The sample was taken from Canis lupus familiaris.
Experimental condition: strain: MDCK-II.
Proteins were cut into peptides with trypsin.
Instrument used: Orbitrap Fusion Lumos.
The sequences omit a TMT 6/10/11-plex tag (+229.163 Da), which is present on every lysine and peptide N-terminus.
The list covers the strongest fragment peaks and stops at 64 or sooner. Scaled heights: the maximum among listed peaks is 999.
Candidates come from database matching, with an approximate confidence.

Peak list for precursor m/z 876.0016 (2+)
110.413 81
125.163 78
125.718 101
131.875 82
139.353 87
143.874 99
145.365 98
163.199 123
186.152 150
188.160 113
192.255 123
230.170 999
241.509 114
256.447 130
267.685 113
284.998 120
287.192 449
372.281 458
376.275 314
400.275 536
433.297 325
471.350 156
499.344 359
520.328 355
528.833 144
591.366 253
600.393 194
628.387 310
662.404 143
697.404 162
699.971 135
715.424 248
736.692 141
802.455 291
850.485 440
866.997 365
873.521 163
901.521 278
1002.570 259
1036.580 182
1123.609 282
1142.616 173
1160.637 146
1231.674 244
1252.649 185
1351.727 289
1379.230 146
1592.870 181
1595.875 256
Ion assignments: y(1) = 376.28, y(2) = 433.30, y(3) = 520.33, y(4) = 591.37, y(5) = 662.40, y(7) = 850.49, y(9) = 1036.58, y(10) = 1123.61, y(11) = 1252.65, y(12) = 1351.73, b(1) = 287.19, b(2) = 400.28, b(3) = 499.34, b(4) = 628.39, b(5) = 715.42, b(6) = 802.46, b(7) = 901.52, b(8) = 1002.57, b(10) = 1160.64, b(11) = 1231.67, b(5)-H2O = 697.40, b(10)-H2O = 1142.62, a(2) = 372.28, a(3) = 471.35, a(4) = 600.39, a(7) = 873.52, precursor-H2O²⁺ = 867.00, tag ion = 230.17
Suggested sequence: GIVESSVTSAASGK - almost certain
Molecular formula: C69[13C]8H133N17[15N]2O26
Calculated monoisotopic mass: 1749.9878 Da
Explained intensity: 77%
Cleavages seen: 13 of 13
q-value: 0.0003
Neutral mass: 1749.989 Da